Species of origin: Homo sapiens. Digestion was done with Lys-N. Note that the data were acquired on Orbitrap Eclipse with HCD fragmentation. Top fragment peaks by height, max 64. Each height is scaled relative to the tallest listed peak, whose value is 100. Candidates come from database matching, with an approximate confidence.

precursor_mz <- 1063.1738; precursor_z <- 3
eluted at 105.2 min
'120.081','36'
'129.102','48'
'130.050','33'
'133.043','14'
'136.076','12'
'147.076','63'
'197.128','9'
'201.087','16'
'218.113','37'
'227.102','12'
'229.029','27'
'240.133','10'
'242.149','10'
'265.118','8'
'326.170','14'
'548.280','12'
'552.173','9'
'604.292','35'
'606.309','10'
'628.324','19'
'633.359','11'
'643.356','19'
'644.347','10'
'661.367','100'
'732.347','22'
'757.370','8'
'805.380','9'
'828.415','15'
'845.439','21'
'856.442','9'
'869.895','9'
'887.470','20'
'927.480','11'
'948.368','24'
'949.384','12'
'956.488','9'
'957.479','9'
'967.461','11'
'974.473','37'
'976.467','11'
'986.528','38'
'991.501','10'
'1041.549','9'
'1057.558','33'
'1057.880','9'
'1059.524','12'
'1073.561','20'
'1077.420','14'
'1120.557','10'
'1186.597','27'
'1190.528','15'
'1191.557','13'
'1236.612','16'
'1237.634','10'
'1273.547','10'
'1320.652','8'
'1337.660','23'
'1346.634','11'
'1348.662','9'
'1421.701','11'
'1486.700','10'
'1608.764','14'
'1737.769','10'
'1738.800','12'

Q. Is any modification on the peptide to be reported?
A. Yes; carbamidomethylation on C12.

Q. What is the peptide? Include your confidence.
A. KGNFTLPEVAEC[Carbamidomethyl]FDEITYVELQKEEAQ
Probability: 99%
Alternatives: none close

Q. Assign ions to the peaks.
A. immonium F (120.081); y1-NH3+ (130.050); immonium C(cam) (133.043); immonium Y (136.076); y1+ (147.076); y2-NH3+ (201.087); y2+ (218.113); internal-PE (227.102); internal-LQ (242.149); internal-TY (265.118); internal-PEV (326.170); b5+ (548.280); internal-EC[Carbamidomethyl]FD (552.173); y5+ (604.292); b6-H2O+ (643.356); b6-NH3+ (644.347); b6+ (661.367); y6+ (732.347); y7-NH3+ (828.415); y7+ (845.439); b8+ (887.470); b17-H2O++ (967.461); y8+ (974.473); b17++ (976.467); b9+ (986.528); b10+ (1057.558); y9+ (1073.561); b11+ (1186.597); y10+ (1236.612); y11-NH3+ (1320.652); y11+ (1337.660); b12+ (1346.634); b14+ (1608.764); b15+ (1737.769)

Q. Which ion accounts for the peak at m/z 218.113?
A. m/z 218.113, ion y2+, the last 2 residues (AQ), charge 1+.

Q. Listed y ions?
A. y1, y2, y5, y6, y7, y8, y9, y10 and y11.

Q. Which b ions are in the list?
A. b5, b6, b8, b9, b10, b11, b12, b14, b15 and b17.

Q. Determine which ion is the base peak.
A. That peak, m/z 661.367, is b6+: the first 6 residues (KGNFTL), charge 1+.